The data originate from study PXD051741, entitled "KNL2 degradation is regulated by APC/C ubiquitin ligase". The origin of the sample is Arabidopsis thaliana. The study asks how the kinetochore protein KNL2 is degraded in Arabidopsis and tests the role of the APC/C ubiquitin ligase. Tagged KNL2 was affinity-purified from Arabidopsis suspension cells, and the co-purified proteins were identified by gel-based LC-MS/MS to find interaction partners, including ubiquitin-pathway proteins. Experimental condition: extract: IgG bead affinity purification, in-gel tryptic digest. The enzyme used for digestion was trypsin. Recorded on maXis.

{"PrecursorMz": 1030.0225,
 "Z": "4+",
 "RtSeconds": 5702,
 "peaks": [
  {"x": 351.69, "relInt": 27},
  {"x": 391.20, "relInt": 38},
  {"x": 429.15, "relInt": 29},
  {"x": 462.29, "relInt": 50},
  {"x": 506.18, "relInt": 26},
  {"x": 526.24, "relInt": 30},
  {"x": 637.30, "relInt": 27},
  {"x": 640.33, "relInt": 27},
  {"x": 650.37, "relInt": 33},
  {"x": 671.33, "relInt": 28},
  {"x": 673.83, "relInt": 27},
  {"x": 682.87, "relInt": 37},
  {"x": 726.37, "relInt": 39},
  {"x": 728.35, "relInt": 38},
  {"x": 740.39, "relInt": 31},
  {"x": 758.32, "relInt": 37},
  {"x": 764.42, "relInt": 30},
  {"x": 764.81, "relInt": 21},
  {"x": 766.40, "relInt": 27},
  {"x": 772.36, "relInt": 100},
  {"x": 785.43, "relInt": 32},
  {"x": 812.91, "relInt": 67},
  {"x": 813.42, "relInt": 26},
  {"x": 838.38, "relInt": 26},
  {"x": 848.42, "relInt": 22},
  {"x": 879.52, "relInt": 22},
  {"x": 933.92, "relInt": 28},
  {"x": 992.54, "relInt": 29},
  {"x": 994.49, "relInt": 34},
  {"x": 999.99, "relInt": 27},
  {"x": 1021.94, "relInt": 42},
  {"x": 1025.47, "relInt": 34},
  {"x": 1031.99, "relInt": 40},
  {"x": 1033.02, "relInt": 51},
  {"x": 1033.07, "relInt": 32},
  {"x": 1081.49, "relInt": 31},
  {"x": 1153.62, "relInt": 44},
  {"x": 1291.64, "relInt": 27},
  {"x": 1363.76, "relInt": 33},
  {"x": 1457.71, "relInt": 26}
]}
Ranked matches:
1. DLISDNNPMVVANAVAALAEIQENSSSPIFEINSTTLTK	weak
Neutral mass: 4116.061 Da
Fragment matches: y(4) (462.29), y(6) (650.37), y(7) (764.42), b(7) (772.36), b(10)-H2O (1081.49), y(10) (1153.62), y(12) (1363.76)